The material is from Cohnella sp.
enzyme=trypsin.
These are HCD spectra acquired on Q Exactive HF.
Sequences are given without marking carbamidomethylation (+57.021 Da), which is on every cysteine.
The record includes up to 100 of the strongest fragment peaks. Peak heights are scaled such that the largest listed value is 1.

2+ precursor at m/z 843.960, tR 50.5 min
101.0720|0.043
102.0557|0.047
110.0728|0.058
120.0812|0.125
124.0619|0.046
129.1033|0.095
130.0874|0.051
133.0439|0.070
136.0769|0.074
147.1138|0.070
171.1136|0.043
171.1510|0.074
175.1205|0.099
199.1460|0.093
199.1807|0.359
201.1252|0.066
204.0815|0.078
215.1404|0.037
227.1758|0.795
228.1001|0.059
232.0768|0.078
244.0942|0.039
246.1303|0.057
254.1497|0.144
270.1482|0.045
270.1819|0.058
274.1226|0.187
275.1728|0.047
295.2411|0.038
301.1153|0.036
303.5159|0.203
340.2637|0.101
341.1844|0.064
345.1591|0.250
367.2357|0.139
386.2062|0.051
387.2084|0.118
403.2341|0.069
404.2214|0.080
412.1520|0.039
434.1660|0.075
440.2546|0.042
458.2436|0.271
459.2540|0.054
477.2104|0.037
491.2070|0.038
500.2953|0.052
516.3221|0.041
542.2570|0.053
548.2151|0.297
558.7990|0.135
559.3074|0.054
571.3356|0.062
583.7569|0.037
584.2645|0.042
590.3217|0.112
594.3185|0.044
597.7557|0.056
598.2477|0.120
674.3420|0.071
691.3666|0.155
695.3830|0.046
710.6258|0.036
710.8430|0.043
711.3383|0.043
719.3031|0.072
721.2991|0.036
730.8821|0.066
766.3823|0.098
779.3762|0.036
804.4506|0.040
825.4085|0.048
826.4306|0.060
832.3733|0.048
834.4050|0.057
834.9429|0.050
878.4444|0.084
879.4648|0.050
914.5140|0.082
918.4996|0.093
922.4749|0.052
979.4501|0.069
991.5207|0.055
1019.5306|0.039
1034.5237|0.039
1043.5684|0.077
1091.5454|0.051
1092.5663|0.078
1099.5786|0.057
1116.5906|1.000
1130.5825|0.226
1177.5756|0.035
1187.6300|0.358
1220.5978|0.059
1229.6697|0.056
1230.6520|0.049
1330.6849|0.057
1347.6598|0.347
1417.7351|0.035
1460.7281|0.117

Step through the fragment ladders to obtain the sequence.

Precursor (2+) at m/z 843.960: neutral mass 1685.905 Da.

In the y series, reading runs from the C-terminus and begins at water plus a proton (19.018):
y1 147.1138: +128.0960 = K
y2 275.1728: +128.0590 = Q
y3 404.2214: +129.0486 = E
y5 590.3217: +186.1003 = tentatively S + V, order unknown
y6 691.3666: +101.0449 = T
y7 804.4506: +113.0840 = L/I
y8 918.4996: +114.0490 = N
y9 1019.5306: +101.0310 = T
y10 1116.5906: +97.0600 = P
y11 1187.6300: +71.0394 = A
y12 1347.6598: +160.0298 = C(+57.02)
y13 1460.7281: +113.0683 = L/I
From the last y ion up to MH+: 226.18 = maybe L/I + L/I

b ladder (N-terminus first), start = proton (1.007):
b2 227.1758: +226.1685 = maybe L/I + L/I
b3 340.2637: +113.0879 = L/I
b4 500.2953: +160.0316 = C(+57.02)
b5 571.3356: +71.0403 = A

From these steps alone: <226.1685>LCAPTNLT<186.1003>EQK. Mass does not tell L from I, so L stands for either.

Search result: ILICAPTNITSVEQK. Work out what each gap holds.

The gap of 226.1685 is IL, calculated 226.168.
The gap of 186.1003 is SV, calculated 186.100.
Total: 1685.902 Da calculated, 1685.905 Da from the precursor.

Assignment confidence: 99%
Identified fragments: 101.0720 (Imm-Q) | 102.0557 (Imm-E) | 129.1033 (y1-H2O) | 130.0874 (y1-NH3) | 133.0439 (Imm-C(cam)) | 147.1138 (y1) | 199.1807 (a2) | 204.0815 (internal CA-CO) | 215.1404 (internal IT) | 227.1758 (b2) | 232.0768 (internal CA) | 246.1303 (internal IC-CO) | 270.1482 (internal APT) | 274.1226 (internal IC) | 275.1728 (y2) | 340.2637 (b3) | 345.1591 (internal ICA) | 386.2062 (y3-H2O) | 387.2084 (internal LIC) | 404.2214 (y3) | 458.2436 (internal LICA) | 500.2953 (b4) | 558.7990 (y10 2+) | 571.3356 (b5) | 590.3217 (y5) | 594.3185 (y11 2+) | 674.3420 (y12 2+) | 691.3666 (y6) | 730.8821 (y13 2+) | 804.4506 (y7) | 834.9429 (precursor-H2O 2+) | 918.4996 (y8) | 1019.5306 (y9) | 1099.5786 (y10-NH3) | 1116.5906 (y10) | 1187.6300 (y11) | 1347.6598 (y12) | 1460.7281 (y13)